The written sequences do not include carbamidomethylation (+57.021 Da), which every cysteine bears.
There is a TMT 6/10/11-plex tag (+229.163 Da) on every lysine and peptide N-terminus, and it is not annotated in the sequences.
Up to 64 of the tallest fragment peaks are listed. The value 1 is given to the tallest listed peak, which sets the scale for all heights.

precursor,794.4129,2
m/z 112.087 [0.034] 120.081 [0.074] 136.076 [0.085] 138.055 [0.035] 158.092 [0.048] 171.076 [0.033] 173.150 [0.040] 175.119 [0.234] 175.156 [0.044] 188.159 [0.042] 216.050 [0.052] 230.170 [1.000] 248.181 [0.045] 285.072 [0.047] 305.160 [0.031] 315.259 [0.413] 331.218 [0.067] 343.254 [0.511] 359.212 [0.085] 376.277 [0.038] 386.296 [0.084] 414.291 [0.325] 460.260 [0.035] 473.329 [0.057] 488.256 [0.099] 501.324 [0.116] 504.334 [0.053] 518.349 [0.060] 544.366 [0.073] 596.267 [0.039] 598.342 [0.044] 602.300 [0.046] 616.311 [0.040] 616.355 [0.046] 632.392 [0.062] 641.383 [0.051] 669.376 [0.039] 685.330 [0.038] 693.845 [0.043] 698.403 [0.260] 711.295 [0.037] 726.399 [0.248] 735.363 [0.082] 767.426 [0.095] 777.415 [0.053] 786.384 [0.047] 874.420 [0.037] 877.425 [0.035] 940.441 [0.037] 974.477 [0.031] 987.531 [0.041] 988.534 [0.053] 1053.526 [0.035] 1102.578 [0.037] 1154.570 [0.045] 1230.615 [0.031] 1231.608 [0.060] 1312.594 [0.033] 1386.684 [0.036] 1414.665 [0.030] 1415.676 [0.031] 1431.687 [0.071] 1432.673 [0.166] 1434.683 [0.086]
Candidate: EENPSSVLAQER
Confidence in the match: strong
Modified residues: only the fixed ones; Chemical formula: C63[13C]4H111N18[15N]O25; Error: +0.6 ppm; Intensity explained: 28%; Bond coverage: 5 of 11; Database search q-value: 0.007; Protein: Glucocorticoid receptor (NR3C1, P04150); Species: Homo sapiens; Precursor neutral mass: 1586.811 Da; Order not fixed by the main ion series: P4-S5, S6-E11
Annotated peaks: [(230.17, "tag ion"), (175.12, "y1"), (488.26, "b2"), (359.21, "b1"), (331.22, "a1"), (158.09, "y1-NH3"), (786.38, "b5"), (602.30, "b3"), (460.26, "a2"), (112.09, "imm(R-NH3)")]

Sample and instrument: The sample derives from Homo sapiens. Sample conditions: strain: HEK293; material: cell lysate; treatment: anti-myc co-immunoprecipitation (PMP22 bait); extract: anti-myc immunoprecipitate; method: TMT 6-plex, MudPIT LC-MS/MS. The protease used was trypsin. Precursor fragmentation: HCD.